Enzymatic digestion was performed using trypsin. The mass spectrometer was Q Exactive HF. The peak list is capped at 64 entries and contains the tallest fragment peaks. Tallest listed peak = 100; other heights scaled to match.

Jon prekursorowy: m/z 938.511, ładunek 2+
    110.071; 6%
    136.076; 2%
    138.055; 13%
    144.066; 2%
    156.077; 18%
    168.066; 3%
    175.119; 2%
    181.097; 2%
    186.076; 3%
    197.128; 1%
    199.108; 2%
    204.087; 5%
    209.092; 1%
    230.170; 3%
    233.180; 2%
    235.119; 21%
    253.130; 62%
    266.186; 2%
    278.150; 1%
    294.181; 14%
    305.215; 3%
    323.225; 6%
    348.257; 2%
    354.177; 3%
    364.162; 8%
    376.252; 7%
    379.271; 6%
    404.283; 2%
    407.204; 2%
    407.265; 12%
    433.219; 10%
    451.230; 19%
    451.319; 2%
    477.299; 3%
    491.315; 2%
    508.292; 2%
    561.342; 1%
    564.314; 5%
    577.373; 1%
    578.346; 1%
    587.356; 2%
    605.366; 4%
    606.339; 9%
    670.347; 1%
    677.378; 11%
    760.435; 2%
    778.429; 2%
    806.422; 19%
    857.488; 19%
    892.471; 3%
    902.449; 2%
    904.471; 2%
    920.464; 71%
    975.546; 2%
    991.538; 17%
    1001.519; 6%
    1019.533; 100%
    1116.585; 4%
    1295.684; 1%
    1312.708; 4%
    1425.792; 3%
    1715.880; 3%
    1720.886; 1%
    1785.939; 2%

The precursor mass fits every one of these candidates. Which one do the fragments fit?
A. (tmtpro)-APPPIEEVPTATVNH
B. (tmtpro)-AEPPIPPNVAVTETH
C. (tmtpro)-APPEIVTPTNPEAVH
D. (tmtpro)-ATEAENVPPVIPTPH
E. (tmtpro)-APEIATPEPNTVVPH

D
Compare the matched b and y ions: 2 for A, 2 for B, 2 for C, 17 for D and 3 for E.

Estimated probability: 0.99
Peak identities:
156.077  y1+
253.130  y2+
354.177  y3+
451.230  y4+
564.314  y5+
760.435  y7+
857.488  y8+
376.252  b1+
477.299  b2+
606.339  b3+
677.378  b4+
806.422  b5+
920.464  b6+
1019.533  b7+
1116.585  b8+
1312.708  b10+
1425.792  b11+
235.119  y2-H2O+
433.219  y4-H2O+
902.449  b6-H2O+
1001.519  b7-H2O+
1295.684  b10-NH3+
348.257  a1+
578.346  a3+
778.429  a5+
892.471  a6+
991.538  a7+
181.097  int(PT-H2O)
197.128  int(VP)
199.108  int(PT)
294.181  int(VPP)
407.265  int(PPVI)
605.366  int(PPVIPT)
110.071  immonium H
305.215  whole tag